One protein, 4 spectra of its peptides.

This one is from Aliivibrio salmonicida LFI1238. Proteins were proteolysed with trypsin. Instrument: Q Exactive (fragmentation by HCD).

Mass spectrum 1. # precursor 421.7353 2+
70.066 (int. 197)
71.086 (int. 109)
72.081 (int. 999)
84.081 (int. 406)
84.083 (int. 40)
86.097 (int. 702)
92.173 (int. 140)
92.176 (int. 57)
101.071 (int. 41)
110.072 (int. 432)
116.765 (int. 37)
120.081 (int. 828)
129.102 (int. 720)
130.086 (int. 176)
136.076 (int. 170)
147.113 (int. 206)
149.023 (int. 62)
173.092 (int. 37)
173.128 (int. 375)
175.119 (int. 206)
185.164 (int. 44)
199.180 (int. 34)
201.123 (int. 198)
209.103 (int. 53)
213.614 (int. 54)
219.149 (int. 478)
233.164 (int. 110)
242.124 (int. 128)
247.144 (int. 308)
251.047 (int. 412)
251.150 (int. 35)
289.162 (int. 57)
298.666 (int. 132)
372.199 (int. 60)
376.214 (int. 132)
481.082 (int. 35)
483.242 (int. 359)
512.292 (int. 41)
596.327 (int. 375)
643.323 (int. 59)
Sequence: VFLGHNR (confidence 99%)
Ions assigned: {"175.119": "y1", "289.162": "y2", "483.242": "y4", "242.124": "y4++", "596.327": "y5", "298.666": "y5++", "372.199": "y6++", "247.144": "b2", "219.149": "a2", "72.081": "imm V", "86.097": "imm L/I", "110.072": "imm H", "120.081": "imm F"}

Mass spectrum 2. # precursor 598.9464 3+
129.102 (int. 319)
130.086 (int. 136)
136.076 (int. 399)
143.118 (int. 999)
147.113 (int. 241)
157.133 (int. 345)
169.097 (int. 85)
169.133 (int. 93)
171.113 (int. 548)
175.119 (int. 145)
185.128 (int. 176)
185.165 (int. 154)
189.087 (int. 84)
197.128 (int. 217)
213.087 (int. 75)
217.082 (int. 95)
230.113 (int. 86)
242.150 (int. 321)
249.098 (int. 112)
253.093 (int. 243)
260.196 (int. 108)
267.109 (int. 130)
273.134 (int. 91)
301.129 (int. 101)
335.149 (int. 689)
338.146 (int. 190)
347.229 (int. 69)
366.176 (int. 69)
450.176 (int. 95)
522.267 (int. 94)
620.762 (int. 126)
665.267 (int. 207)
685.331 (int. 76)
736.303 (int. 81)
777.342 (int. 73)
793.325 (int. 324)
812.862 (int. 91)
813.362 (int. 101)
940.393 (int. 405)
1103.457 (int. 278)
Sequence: GLALAEHYFGASQDC(+57.02)R (confidence 99%)
Ions assigned: {"175.119": "y1", "335.149": "y2", "450.176": "y3", "665.267": "y5", "736.303": "y6", "793.325": "y7", "940.393": "y8", "1103.457": "y9", "620.762": "y10++", "777.342": "y13++", "812.862": "y14++", "171.113": "b2", "242.150": "b3", "143.118": "a2", "157.133": "internal-LA-CO", "185.128": "internal-LA", "249.098": "internal-EH-H2O", "267.109": "internal-EH", "273.134": "internal-HY-CO", "301.129": "internal-HY", "338.146": "internal-AEH", "136.076": "imm Y", "813.362": "y14++ isotope"}

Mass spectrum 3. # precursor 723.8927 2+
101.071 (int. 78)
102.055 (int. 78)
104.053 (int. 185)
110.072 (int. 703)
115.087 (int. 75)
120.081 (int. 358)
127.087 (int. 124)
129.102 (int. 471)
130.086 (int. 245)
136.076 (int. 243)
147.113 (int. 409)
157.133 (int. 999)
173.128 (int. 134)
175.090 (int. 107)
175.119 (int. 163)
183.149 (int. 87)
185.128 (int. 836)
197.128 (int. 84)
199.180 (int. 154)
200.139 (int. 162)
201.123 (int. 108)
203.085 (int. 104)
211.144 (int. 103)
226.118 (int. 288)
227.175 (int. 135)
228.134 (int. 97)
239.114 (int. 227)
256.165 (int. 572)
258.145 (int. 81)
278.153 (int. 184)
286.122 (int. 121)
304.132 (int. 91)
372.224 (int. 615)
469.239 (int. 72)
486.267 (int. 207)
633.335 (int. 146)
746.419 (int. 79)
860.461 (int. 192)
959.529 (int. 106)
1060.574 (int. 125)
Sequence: AIAMTVNLFNPQK (confidence 99%)
Ions assigned: {"147.113": "y1", "372.224": "y3", "486.267": "y4", "633.335": "y5", "746.419": "y6", "860.461": "y7", "959.529": "y8", "1060.574": "y9", "185.128": "b2", "256.165": "b3", "129.102": "y1-H2O", "130.086": "y1-NH3", "258.145": "y2-NH3", "469.239": "y4-NH3", "157.133": "a2", "173.128": "internal-TV-CO", "175.090": "internal-AM-CO", "200.139": "internal-NL-CO", "201.123": "internal-TV", "203.085": "internal-AM", "226.118": "internal-PQ", "228.134": "internal-NL", "286.122": "internal-AMT-H2O", "304.132": "internal-AMT", "101.071": "imm Q", "104.053": "imm M", "120.081": "imm F"}

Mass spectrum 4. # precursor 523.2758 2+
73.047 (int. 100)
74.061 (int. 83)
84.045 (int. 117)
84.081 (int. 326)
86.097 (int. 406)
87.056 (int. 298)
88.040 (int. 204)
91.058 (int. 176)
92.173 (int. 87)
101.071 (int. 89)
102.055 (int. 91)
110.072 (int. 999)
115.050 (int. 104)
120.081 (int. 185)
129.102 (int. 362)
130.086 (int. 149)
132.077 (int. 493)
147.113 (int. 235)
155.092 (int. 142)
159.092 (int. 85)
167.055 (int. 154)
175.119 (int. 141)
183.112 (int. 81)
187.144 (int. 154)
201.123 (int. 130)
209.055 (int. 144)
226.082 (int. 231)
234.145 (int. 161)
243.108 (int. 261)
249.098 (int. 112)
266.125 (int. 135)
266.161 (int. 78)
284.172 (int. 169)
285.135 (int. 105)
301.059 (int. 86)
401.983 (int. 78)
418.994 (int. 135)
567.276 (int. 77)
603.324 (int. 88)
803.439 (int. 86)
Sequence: NQSLTAFHK (confidence 99%)
Ions assigned: {"147.113": "y1", "284.172": "y2", "603.324": "y5", "803.439": "y7", "243.108": "b2", "129.102": "y1-H2O", "130.086": "y1-NH3", "266.161": "y2-H2O", "226.082": "b2-NH3", "87.056": "a1", "183.112": "internal-SL-H2O", "201.123": "internal-SL", "285.135": "internal-FH", "74.061": "imm T", "84.045": "imm Q-NH3", "84.081": "imm K-NH3", "86.097": "imm L/I", "101.071": "imm Q", "110.072": "imm H", "120.081": "imm F"}

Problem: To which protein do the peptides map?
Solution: N-acetylglucosamine repressor (nagC, B6EHL4).

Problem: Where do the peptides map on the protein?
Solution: GLALAEHYFGASQDCR (195-210), VFLGHNR (231-237), AIAMTVNLFNPQK (323-335), NQSLTAFHK (359-367).

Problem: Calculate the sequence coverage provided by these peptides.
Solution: The coverage comes to 45 of 404 residues, or 11%.